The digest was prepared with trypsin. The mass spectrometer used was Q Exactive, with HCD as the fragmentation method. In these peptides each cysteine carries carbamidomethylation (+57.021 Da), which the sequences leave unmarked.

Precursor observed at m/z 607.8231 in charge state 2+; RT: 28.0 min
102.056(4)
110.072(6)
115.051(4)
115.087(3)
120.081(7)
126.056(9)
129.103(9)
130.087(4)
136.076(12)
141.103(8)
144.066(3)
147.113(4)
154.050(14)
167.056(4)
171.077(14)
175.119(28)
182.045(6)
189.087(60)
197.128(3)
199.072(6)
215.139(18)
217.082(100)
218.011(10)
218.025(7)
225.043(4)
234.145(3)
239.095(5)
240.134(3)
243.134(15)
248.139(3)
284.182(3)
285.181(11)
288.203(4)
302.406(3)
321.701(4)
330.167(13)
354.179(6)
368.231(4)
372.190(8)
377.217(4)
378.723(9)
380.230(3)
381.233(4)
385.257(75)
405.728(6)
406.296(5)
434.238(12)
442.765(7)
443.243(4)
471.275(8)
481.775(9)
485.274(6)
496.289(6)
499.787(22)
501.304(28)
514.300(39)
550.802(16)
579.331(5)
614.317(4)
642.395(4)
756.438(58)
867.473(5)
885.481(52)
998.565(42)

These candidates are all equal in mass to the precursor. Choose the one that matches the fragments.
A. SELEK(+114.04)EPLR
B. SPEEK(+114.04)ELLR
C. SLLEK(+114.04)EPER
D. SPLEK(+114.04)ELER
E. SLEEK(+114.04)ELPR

Candidate A, SELEK(+114.04)EPLR. Totals of matched b and y ions: 12 for A, 2 for B, 2 for C, 1 for D and 8 for E.

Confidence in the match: 0.99
Fragment assignments: imm(E) at 102.056; y1 at 175.119; a2 at 189.087; b2-H2O at 199.072; int. EL-CO at 215.139; b2 at 217.082; int. EL at 243.134; y2 at 288.203; b3 at 330.167; int. EK(+114.04)-H2O at 354.179; y3-NH3 at 368.231; int. EK(+114.04) at 372.190; y5^2 at 378.723; y3 at 385.257; y6-H2O^2 at 434.238; y6^2 at 443.243; int. LEK(+114.04) at 485.274; y4-H2O at 496.289; y7^2 at 499.787; y4 at 514.300; int. ELEK(+114.04) at 614.317; y5 at 756.438; y6-H2O at 867.473; y6 at 885.481; y7 at 998.565